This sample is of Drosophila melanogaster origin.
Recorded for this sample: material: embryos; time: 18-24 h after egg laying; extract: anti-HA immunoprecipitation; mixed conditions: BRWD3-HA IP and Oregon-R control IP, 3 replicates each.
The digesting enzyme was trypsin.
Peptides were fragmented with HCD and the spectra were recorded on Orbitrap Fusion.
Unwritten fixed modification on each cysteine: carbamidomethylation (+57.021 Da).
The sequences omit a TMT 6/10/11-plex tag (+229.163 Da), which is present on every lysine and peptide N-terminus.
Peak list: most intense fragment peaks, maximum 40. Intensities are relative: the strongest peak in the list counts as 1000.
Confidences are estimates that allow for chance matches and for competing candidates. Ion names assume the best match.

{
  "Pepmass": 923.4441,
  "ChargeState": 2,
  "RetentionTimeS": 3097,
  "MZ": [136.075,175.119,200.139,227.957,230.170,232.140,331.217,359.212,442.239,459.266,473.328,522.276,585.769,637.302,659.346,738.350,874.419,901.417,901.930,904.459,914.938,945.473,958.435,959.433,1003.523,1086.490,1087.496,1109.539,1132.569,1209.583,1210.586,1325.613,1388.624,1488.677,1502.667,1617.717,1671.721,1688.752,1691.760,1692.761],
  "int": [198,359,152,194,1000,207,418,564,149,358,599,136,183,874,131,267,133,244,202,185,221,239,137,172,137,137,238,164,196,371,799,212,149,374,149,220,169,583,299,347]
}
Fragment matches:
230.17,whole tag
637.30,b3
359.21,b1
331.22,a1
1209.58,y11
175.12,y1
459.27,y4
738.35,b4
901.42,b5
945.47,y9
914.94,parent-NH3++
232.14,y2
136.08,Imm-Y
442.24,y4-NH3
1086.49,b7
958.44,b6
522.28,b2
659.35,y6
Peptide call: EYDTYGQTAENIGR
Probability: 0.99
Molecular formula: C76[13C]4H121N20[15N]O29
Calculated monoisotopic mass: 1844.8744 Da
Precursor error: -0.4 ppm
Explained intensity: 51%
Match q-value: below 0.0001
Observed mass: 1844.874 Da
Residues the ladder does not order: A9-E10, N11-I12